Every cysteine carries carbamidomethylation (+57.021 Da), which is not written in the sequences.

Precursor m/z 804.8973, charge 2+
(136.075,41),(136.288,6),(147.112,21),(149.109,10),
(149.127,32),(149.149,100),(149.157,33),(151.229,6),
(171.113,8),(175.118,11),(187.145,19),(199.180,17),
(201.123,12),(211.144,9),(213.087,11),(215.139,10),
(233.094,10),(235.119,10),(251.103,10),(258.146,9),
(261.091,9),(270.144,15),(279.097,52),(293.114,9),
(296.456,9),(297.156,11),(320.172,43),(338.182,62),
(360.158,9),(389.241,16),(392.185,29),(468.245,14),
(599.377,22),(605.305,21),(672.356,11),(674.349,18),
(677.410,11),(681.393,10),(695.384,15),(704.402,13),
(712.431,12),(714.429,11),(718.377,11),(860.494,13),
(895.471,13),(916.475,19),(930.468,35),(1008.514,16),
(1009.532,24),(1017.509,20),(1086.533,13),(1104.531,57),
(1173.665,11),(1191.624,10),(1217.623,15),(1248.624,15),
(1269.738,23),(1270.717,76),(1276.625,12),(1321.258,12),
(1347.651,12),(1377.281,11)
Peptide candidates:
1) YDLISSPDIHGTYK (very strong, 99%)
Modifications: none | Formula: C73H109N17O24 | Mass error: -1.9 ppm | Backbone bonds with an ion: 9 of 13 | Protein: Pigment epithelium-derived factor (SERPINF1, P36955) | Residues: 110-123 | Protein's organism: Homo sapiens | Precursor neutral mass: 1607.780 Da | Peptide ends: one end was not made by the enzyme
Annotated peaks: imm(Y) 136.075, y1 147.112, a2 251.103, b2-H2O 261.091, b2 279.097, b3 392.185, y4 468.245, y5 605.305, y6 718.377, y8 930.468, y9 1017.509, y10-H2O 1086.533, y10 1104.531, y11 1217.623

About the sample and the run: In terms of species, the sample is from Homo sapiens. Recorded for this sample: material: retinal pigment epithelium, organelle-enriched fraction; clinical group: no AMD (Minnesota Grading System stage 1). Digestion was done with trypsin. Mass spectrometer used: Orbitrap Fusion Lumos.